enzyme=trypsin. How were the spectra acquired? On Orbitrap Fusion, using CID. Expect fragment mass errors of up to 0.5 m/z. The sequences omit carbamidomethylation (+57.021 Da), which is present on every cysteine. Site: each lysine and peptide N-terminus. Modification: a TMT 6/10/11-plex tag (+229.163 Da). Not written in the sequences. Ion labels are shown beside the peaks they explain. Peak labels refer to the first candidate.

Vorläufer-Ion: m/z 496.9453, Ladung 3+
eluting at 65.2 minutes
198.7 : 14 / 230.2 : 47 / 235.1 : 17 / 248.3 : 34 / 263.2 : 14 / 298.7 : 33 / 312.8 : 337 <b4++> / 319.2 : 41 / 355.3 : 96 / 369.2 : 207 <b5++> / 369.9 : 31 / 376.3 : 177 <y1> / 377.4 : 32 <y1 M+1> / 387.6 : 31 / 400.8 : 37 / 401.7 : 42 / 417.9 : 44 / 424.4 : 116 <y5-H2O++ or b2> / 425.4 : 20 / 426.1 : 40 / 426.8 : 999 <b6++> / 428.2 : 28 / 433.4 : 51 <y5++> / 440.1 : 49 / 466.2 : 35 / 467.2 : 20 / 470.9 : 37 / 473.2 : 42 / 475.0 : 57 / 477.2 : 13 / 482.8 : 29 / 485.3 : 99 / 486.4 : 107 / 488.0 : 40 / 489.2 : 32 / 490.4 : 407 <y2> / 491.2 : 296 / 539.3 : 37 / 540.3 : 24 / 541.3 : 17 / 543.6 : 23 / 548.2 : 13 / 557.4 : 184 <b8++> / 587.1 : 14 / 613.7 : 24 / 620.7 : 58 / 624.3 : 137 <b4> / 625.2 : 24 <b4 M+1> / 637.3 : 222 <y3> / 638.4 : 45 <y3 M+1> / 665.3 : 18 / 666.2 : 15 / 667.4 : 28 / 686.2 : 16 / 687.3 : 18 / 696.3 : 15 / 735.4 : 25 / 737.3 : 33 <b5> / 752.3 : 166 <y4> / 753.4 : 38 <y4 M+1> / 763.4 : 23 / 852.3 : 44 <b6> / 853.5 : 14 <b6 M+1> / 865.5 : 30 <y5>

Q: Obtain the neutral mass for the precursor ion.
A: Taking the proton mass 1.00728 off the m/z and then multiplying by 3 gives 1487.814 Da.

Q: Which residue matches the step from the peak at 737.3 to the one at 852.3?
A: They sit 115.0 apart, and that matches aspartate (D) (residue mass 115.0).

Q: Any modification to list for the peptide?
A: Modifications to report: none.

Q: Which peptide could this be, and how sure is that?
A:
* GHAEIDFNK [confident, 99%]

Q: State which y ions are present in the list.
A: y1, y2, y3, y4 and y5.

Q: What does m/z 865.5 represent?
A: The m/z 865.5 peak is y5, meaning the last 5 residues (IDFNK), charge 1+.

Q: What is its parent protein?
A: Fe-hydrogenase (PAPYR_8158, A0ABQ8UGQ1), residues 190 to 198 (other genes whose proteins hold it: 1).

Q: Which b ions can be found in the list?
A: b4, b5, b6 and b8.